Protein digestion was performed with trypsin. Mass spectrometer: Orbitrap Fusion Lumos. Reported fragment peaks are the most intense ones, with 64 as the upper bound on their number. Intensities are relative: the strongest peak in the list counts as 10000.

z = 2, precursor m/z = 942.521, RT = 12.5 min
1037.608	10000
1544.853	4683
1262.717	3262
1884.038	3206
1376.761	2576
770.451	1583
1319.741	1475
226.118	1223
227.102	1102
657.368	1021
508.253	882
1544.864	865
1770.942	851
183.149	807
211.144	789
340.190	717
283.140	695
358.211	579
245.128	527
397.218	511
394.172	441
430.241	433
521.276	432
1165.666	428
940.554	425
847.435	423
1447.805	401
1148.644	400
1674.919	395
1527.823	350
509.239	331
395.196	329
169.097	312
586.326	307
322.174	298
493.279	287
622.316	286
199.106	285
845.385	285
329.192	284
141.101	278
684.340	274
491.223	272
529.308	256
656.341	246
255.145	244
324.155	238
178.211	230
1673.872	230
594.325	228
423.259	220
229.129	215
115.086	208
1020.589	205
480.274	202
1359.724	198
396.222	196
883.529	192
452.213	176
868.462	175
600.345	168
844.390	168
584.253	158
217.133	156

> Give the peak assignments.
int(PA-CO) = 141.10, int(PA) = 169.10, a2 = 183.15, int(PE-CO) = 199.11, b2 = 211.14, int(PQ) = 226.12, int(PE) = 227.10, y2-NH3 = 255.15, int(GPQ) = 283.14, b3-H2O = 322.17, int(PEP) = 324.16, y3 = 329.19, b3 = 340.19, int(QPGI) = 396.22, y4 = 430.24, int(PEPAG) = 452.21, int(PQPGI) = 493.28, int(PAGGPQ) = 508.25, y5 = 529.31, a7 = 594.33, y6 = 600.35, b7 = 622.32, y7 = 657.37, y8 = 770.45, b9 = 847.44, y9 = 883.53, y10 = 940.55, y11-NH3 = 1020.59, y11 = 1037.61, y12-NH3 = 1148.64, y12 = 1165.67, y13 = 1262.72, y14 = 1319.74, y15-NH3 = 1359.72, y15 = 1376.76, y16 = 1447.81, y17-NH3 = 1527.82, y17 = 1544.85, y19 = 1770.94, precursor = 1884.04

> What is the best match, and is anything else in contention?
LPEPAGGPQPGILGAVTGPR
Posterior probability: 99%
Runners-up: none